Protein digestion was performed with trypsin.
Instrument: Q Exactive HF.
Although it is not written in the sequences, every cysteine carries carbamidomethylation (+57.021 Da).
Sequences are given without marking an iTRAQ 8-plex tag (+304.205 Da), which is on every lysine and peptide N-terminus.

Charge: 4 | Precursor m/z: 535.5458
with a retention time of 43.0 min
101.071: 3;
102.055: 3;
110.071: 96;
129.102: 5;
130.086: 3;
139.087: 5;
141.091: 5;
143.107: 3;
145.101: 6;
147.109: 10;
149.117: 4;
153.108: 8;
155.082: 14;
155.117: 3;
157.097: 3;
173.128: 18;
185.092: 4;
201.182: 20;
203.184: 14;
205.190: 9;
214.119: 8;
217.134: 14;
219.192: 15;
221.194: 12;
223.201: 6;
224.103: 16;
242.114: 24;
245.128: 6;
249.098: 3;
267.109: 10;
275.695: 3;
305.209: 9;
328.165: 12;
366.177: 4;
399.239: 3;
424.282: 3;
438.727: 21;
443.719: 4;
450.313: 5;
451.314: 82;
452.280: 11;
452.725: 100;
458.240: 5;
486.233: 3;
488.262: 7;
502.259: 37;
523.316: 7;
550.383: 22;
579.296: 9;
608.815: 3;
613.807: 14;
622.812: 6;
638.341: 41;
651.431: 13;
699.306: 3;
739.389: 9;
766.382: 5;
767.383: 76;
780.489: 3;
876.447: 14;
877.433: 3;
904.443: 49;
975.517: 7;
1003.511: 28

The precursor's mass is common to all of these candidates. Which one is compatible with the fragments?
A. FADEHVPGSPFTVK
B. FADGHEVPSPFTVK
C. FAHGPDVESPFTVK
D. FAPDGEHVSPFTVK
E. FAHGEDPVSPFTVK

Option A. The b and y ion matches total 14 for A, 9 for B, 8 for C, 8 for D and 8 for E.

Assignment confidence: 0.99
Explained peaks: Imm-E (102.06); Imm-H (110.07); int(PG) (155.08); int(SP-CO) (157.10); int(SP) (185.09); int(PF-CO) (217.13); int(PGS-H2O) (224.10); int(PGS) (242.11); int(PF) (245.13); int(EH-H2O) (249.10); int(EH) (267.11); y2++ (275.70); whole tag (305.21); int(EHV) (366.18); a1 (424.28); b5-H2O++ (443.72); y1 (451.31); b1 (452.28); b5++ (452.73); int(PGSPF) (486.23); b6++ (502.26); b2 (523.32); y2 (550.38); b8++ (579.30); b9-H2O++ (613.81); b9++ (622.81); b3 (638.34); y3 (651.43); a4 (739.39); b4 (767.38); y4-H2O (780.49); a5 (876.45); b5 (904.44); a6 (975.52); b6 (1003.51)